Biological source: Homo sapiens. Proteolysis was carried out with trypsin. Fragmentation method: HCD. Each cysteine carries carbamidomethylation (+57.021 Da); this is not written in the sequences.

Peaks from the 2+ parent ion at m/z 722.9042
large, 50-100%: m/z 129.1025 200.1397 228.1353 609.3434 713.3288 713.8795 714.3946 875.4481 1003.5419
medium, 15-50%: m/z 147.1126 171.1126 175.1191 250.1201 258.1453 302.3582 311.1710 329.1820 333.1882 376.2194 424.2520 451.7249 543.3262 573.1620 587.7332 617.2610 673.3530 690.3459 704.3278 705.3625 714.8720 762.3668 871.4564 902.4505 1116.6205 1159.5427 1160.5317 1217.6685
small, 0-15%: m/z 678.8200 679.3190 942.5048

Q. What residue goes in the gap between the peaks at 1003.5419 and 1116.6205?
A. Gap 113.0786: leucine or isoleucine (L/I), residue mass 113.0841.

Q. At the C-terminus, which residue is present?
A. The residue is lysine (K).

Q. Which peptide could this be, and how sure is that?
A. NLTLKIEQETQK
Probability correct: 99%
Lower-ranked matches: none

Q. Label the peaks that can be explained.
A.
129.1025,y1-H2O
147.1126,y1
200.1397,a2
228.1353,b2
258.1453,y2-NH3
311.1710,b3-H2O
329.1820,b3
376.2194,y3
424.2520,b4-H2O
609.3434,y10 2+
714.3946,parent-NH3 2+
762.3668,y6
875.4481,y7
1003.5419,y8
1116.6205,y9
1217.6685,y10

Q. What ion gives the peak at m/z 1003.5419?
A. The peak at m/z 1003.5419 is assigned to y8, which represents the last 8 residues (KIEQETQK), charge 1+.